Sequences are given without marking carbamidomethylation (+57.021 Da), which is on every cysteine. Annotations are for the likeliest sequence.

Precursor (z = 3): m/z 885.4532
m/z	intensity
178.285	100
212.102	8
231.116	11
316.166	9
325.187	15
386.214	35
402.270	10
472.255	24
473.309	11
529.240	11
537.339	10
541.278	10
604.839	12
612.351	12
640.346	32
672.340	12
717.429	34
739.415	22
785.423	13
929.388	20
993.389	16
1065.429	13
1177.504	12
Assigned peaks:
internal PGG	212.102
b2	231.116
internal PIN	325.187
y4	386.214
internal PINVI	537.339
b6	672.340
b7	785.423
y9-CH4SO	929.388
y9	993.389
y11	1177.504
Top hit: MVAELQLPINVIGVLAGCENM[+15.9949]PGGR
Est. probability: 90%
PTMs: oxidation on M21; Molecular formula: C113H192N32O35S3; Calculated monoisotopic mass: 2653.3390 Da; Precursor error: -0.5 ppm; Backbone bonds with an ion: 6 of 24; Protein's organism: Escherichia coli; Measured neutral mass: 2653.338 Da

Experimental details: In terms of species, the sample is from Escherichia coli. The study develops and validates false-discovery-rate estimation for protein-protein interactions identified by crosslinking mass spectrometry in E. coli. In this dataset, complexes affinity-purified from E. coli K12 strains with endogenously SPA-tagged RpoB, NusG or YacL were crosslinked with the photoactivatable crosslinker sulfo-SDA. Crosslinked peptides were separated by size exclusion and acquired per fraction in duplicate injections to map the binding site of YacL on RNA polymerase. Anti-FLAG pulldown with TEV elution; sulfo-SDA crosslinking (50-1000 µM) with UV stimulation at 365 nm; LysC/trypsin digestion; Superdex peptide SEC fractionation; nanoLC on 50 cm EASY-Spray C18; Orbitrap Fusion Lumos DDA with HCD; xiSEARCH. Sample conditions: run type: fraction series; strain: K12; material: affinity pull-down eluate from cell lysate; genotype: SPA-tagged yacL; treatment: anti-FLAG pull-down, bait YacL; extract: sulfo-SDA crosslinked tryptic peptides, peptide size exclusion fraction; fraction: SEC fraction 07. Proteins were cut into peptides with trypsin. Spectrometer: Orbitrap Fusion Lumos.